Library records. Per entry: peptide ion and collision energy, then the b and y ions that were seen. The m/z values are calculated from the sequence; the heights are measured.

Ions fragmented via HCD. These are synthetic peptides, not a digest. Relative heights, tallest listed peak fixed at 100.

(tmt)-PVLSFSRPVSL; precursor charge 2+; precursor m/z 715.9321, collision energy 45
132.102 10 y1
219.134 21 y2
318.202 3 y3
327.223 8 b1
415.255 22 y4
426.291 100 b2
508.808 6 b7 2+
539.375 63 b3
571.356 8 y5
626.407 66 b4
658.388 6 y6
773.476 17 b5
805.457 6 y7
860.508 16 b6
892.489 15 y8
1005.573 8 y9
1104.641 3 y10

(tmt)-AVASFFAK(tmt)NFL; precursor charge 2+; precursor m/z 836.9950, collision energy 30
301.207 94 b1
400.276 100 b2
471.313 62 b3
558.345 39 b4
640.892 62 b8 2+
697.913 73 b9 2+
705.413 30 b5
750.471 27 y4
771.448 66 b10 2+
821.508 32 y5
852.482 30 b6
923.519 19 b7
968.577 24 y6
1115.645 17 y7
1202.677 27 y8
1273.714 36 y9
1372.783 21 y10

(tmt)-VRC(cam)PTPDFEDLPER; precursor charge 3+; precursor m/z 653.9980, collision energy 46
175.119 100 y1
243.174 27 b2 2+
304.162 6 y2
323.189 8 b3 2+
329.239 23 b1
371.715 5 b4 2+
401.214 36 y3
422.239 8 b5 2+
470.765 2 b6 2+
485.340 20 b2
514.298 94 y4
528.279 56 b7 2+
601.813 4 b8 2+
629.325 22 y5
666.334 6 b9 2+
723.848 16 b10 2+
742.423 2 b4
758.368 5 y6
843.471 2 b5
905.436 18 y7
1020.463 7 y8
1055.551 8 b7
1117.516 8 y9
1218.564 3 y10
1315.616 2 y11
1446.688 3 b10

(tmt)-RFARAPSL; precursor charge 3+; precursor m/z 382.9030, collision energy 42
132.102 83 y1
193.639 100 b1 2+
219.134 25 y2
267.173 33 b2 2+
302.692 67 b3 2+
380.743 33 b4 2+
387.224 8 y4
604.377 50 b3
614.362 17 y6
761.430 17 y7

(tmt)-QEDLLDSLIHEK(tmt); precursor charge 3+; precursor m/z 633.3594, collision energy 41
321.692 67 y3 2+
358.229 12 b1
376.276 67 y1
378.234 5 y4 2+
478.292 3 y6 2+
487.271 9 b2
505.318 100 y2
602.298 82 b3
642.377 85 y3
697.380 2 b10 2+
715.382 80 b4
755.461 19 y4
828.466 20 b5
868.545 2 y5
943.493 55 b6
955.577 3 y6
1030.525 41 b7
1070.604 3 y7
1143.609 11 b8
1256.694 4 b9

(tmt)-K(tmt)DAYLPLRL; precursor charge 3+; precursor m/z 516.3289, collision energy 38
132.102 3 y1
249.674 2 y4 2+
288.203 3 y2
294.218 5 b1 2+
351.731 100 b2 2+
387.250 22 b3 2+
387.747 6 y6 2+
468.781 63 b4 2+
498.340 24 y4
525.323 96 b5 2+
573.850 13 b6 2+
611.424 6 y5
630.392 18 b7 2+
702.455 2 b2
773.492 1 b3
774.487 7 y6
845.524 20 y7
936.555 3 b4
960.551 4 y8
1049.640 4 b5

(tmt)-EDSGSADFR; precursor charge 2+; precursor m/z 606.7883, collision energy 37
175.119 17 y1
322.187 100 y2
359.213 6 b1
437.214 1 y3
474.240 18 b2
561.272 4 b3
618.293 6 b4
652.305 1 y6
705.325 10 b5
739.337 14 y7
776.362 8 b6
854.364 5 y8
891.389 63 b7